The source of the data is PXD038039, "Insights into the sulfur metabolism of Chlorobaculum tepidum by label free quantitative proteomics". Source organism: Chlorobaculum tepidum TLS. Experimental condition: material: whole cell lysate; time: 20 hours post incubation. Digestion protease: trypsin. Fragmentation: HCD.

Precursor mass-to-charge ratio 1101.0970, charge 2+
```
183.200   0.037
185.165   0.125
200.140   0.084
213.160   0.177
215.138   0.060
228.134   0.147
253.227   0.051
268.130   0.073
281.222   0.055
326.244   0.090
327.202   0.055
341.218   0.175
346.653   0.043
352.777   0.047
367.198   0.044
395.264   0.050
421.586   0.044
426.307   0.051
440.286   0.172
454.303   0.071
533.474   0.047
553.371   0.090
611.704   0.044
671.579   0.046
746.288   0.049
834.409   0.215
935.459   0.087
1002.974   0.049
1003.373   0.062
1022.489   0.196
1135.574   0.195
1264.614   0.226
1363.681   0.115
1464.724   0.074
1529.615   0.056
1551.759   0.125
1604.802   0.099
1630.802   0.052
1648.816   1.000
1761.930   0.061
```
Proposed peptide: VILNLPSTVELSTPNVYADR, very high, 99%
Modified residues: none; Monoisotopic mass: 2200.1739 Da; Precursor mass error: +2.5 ppm; Intensity explained: 75%; Cleavages seen: 12 of 19; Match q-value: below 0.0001; Source protein: 2-isopropylmalate synthase (leuA-2, Q8KAP9); Location: 206-225; Measured neutral mass: 2200.179 Da
Peak assignments: 185.17 -> a2+; 200.14 -> internal LN-CO; 213.16 -> b2+; 228.13 -> internal LN; 326.24 -> b3+; 341.22 -> internal ILN; 440.29 -> b4+; 454.30 -> internal ILNL; 553.37 -> b5+; 834.41 -> y7+; 935.46 -> y8+; 1022.49 -> y9+; 1135.57 -> y10+; 1264.61 -> y11+; 1363.68 -> y12+; 1464.72 -> y13+; 1551.76 -> y14+; 1630.80 -> y15-H2O+; 1648.82 -> y15+